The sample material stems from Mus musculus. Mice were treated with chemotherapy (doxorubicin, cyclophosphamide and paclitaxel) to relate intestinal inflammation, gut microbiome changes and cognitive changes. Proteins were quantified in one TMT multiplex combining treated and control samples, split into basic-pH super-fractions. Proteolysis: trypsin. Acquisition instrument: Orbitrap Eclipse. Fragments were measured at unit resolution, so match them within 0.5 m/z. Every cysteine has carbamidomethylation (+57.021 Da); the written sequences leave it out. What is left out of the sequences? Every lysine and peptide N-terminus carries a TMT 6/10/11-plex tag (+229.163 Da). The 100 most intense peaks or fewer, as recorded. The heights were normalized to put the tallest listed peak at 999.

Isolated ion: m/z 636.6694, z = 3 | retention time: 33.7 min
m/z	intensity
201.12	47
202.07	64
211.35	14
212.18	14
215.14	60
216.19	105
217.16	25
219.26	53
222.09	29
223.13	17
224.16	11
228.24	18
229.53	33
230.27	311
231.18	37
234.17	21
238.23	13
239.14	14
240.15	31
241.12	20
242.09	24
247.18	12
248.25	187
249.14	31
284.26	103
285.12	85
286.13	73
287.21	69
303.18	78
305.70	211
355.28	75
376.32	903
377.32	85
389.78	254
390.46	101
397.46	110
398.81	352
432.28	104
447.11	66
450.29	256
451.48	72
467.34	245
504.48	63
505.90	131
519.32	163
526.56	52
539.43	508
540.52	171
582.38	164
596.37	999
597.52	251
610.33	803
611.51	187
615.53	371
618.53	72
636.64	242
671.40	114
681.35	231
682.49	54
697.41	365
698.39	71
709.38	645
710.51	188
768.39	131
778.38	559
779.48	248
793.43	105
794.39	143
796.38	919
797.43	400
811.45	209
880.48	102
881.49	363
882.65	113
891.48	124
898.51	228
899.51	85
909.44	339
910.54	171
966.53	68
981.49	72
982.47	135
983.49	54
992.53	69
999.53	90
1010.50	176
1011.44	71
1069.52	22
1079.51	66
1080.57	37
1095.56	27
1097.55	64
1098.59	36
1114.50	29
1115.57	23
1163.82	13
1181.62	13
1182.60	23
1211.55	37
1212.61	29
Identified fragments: 376.32 y1 | 539.43 y2 | 596.37 y3 | 697.41 y4 | 811.45 y5 | 898.51 y6 | 999.53 y7 | 450.29 b2 | 610.33 b3 | 305.70 b3^2 | 709.38 b4 | 796.38 b5 | 398.81 b5^2 | 909.44 b6 | 1010.50 b7 | 505.90 b7^2 | 1097.55 b8 | 1211.55 b9 | 793.43 y5-H2O | 794.39 y5-NH3 | 880.48 y6-H2O | 1095.56 y8-NH3 | 1182.60 y9-NH3 | 432.28 b2-H2O | 778.38 b5-H2O | 891.48 b6-H2O | 992.53 b7-H2O | 582.38 a3 | 681.35 a4 | 768.39 a5 | 377.32 y1 iso1 | 451.48 b2 iso1 | 540.52 y2 iso1 | 597.52 y3 iso1 | 611.51 b3 iso1 | 698.39 y4 iso1 | 710.51 b4 iso1 | 779.48 b5-H2O iso1 | 797.43 b5 iso1 | 899.51 y6 iso1 | 910.54 b6 iso1 | 1011.44 b7 iso1 | 1098.59 b8 iso1 | 1212.61 b9 iso1
Possible peptides:
  GYCVSLTSNTGYK (very high, 99%)
PTMs: only the fixed ones
Theoretical neutral mass: 1906.9864 Da
Precursor mass error: -0.0 ppm
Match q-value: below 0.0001
Taxon: Mus musculus
Observed mass: 1906.986 Da
Residues whose order the peaks leave open: G1-Y2